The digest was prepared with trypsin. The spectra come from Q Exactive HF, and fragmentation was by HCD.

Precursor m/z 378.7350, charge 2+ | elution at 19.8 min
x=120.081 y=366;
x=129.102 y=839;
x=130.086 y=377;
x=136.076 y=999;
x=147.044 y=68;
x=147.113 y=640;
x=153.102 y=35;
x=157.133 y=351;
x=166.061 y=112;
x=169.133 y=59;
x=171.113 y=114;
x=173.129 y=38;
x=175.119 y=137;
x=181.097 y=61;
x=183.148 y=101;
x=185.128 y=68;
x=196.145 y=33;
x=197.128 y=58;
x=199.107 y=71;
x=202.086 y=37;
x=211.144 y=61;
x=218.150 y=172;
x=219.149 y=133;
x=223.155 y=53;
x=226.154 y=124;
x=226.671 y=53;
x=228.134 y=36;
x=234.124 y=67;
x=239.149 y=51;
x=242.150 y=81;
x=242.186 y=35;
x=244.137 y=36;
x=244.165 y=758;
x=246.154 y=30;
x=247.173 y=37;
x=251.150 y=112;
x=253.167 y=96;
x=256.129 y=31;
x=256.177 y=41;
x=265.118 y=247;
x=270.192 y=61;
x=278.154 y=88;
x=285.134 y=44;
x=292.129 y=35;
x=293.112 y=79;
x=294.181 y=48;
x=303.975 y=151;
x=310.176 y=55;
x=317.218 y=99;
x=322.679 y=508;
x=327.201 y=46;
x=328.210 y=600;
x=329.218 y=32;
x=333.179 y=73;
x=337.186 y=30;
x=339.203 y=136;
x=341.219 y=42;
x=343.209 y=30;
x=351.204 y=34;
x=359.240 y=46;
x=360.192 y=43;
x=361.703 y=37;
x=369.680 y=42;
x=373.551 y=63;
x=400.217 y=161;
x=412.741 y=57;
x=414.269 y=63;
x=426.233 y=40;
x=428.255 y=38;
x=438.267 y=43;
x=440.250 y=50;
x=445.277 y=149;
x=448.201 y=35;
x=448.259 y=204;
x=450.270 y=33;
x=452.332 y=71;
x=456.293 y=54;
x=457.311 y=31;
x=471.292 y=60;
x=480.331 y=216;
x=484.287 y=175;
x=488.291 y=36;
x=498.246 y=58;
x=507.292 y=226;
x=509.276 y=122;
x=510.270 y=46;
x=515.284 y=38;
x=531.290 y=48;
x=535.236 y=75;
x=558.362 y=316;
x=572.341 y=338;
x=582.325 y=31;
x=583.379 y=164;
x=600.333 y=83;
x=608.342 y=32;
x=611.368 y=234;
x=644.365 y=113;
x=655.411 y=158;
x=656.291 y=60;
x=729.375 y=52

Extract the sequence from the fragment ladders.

The neutral mass is 755.455 Da for the 2+ precursor at m/z 378.7350.

y series, read from the C-terminus, beginning at water plus a proton (19.018):
y1 147.113: +128.095 = K
y2 218.150: +71.037 = A
y3 317.218: +99.068 = V
y4 445.277: +128.059 = Q
y5 558.362: +113.085 = L/I
y6 655.411: +97.049 = P
From: last y ion; to: whole peptide (MH+); difference: 101.05 = T

From a start of one proton (1.007), the b ions read from the N-terminal end:
b2 199.107: +198.100 = a gap, perhaps P + T
b4 440.250: +241.143 = a gap, perhaps L/I + Q
What remains between the final b ion and the whole peptide (MH+, less water)? 298.20 = an unresolved gap

It matches TPLQVAK, which is 755.454 Da by calculation. The mass differences alone cannot distinguish L from I.

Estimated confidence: secure, 99%
Labelled peaks:
* 147.113 = y1+
* 218.150 = y2+
* 317.218 = y3+
* 445.277 = y4+
* 558.362 = y5+
* 655.411 = y6+
* 328.210 = y6++
* 199.107 = b2+
* 440.250 = b4+
* 129.102 = y1-H2O+
* 130.086 = y1-NH3+
* 181.097 = b2-H2O+
* 294.181 = b3-H2O+
* 171.113 = a2+
* 339.203 = int PLQ
* 341.219 = int LQV
* 438.267 = int PLQV